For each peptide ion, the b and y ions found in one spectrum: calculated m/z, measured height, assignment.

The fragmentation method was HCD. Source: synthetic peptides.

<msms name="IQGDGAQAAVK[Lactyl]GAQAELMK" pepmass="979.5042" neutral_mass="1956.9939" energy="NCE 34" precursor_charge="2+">
<mass_to_charge>147.1128 242.1499 278.1533 299.1714 391.2374 414.1983 520.2800 542.2569 591.3171 670.3155 719.3756 790.4128 847.4342 1047.5503 1146.6188 1217.6559 1288.6930 1416.7516</mass_to_charge>
<i>49 79 31 18 37 21 36 16 40 26 37 14 100 93 46 46 41 13</i>
<ion>"y1" "b2" "y2" "b3" "y3" "b4" "y4" "b6" "y5" "b7" "y6" "y7" "y8" "y9" "y10" "y11" "y12" "y13"</ion>
</msms>

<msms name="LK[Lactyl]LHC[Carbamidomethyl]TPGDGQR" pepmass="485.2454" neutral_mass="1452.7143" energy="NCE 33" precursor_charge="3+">
<mass_to_charge>175.1190 282.6788 303.1775 314.2074 315.1537 360.1990 365.6776 427.2915 475.2259 532.2474 564.3504 629.3002 730.3478</mass_to_charge>
<i>14 6 1 17 30 52 2 8 9 43 17 100 11</i>
<ion>"y1" "b4++" "y2" "b2" "y6++" "y3" "y7++" "b3" "y4" "y5" "b4" "y6" "y7"</ion>
</msms>

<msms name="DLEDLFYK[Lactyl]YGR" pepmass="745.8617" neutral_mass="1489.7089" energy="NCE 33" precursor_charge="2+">
<mass_to_charge>175.1190 229.1183 232.1404 358.1609 395.2037 453.2294 473.1878 586.2719 595.3198 733.3403 758.3832 905.4516 1018.5356 1133.5626 1262.6052</mass_to_charge>
<i>18 49 13 21 32 3 23 5 32 2 77 100 38 56 35</i>
<ion>"y1" "b2" "y2" "b3" "y3" "y6++" "b4" "b5" "y4" "b6" "y5" "y6" "y7" "y8" "y9"</ion>
</msms>